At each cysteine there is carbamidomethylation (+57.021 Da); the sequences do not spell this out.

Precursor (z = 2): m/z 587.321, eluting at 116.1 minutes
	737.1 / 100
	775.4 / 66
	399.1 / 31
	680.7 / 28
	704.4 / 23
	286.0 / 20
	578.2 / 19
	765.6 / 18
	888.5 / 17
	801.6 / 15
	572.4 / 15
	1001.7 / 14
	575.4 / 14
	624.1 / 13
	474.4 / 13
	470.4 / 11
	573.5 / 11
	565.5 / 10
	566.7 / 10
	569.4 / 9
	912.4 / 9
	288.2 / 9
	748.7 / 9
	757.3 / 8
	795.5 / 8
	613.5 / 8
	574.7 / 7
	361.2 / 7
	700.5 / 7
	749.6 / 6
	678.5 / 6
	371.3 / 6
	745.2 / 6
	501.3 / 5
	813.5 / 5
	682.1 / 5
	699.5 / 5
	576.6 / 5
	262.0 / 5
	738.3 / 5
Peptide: [+43.0058]-ELIAETIVDK (confidence 90%)
Modifications: carbamylation on the N-terminus; Formula: C51H88N12O19; Calculated mass: 1172.6289 Da; Share of listed intensity explained: 51%; Cleavages seen: 8 of 9; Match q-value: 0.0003; Precursor neutral mass: 1172.627 Da; Order not fixed by the main ion series: D9-K10
Labelled peaks: y2 262.0; y3 361.2; y4 474.4; y5 575.4; y5^2+ 288.2; y6 704.4; y7 775.4; y8 888.5; y9 1001.7; y9^2+ 501.3; b2 286.0; b3 399.1; b4 470.4; b6 700.5; b7 813.5; b8 912.4; y7-18 757.3; b7-18 795.5; a3 371.3; prec-18^2+ 578.2; y5 13C 576.6

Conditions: Sample species: Bacillus subtilis subsp. subtilis str. 168. Conditions of this sample: strain: 168 trp+; material: cells; extract: Lys-C digest; method: LTQ Orbitrap Elite, CID. Fragmentation type: CID. The fragment scans are low resolution (about ±0.5 m/z).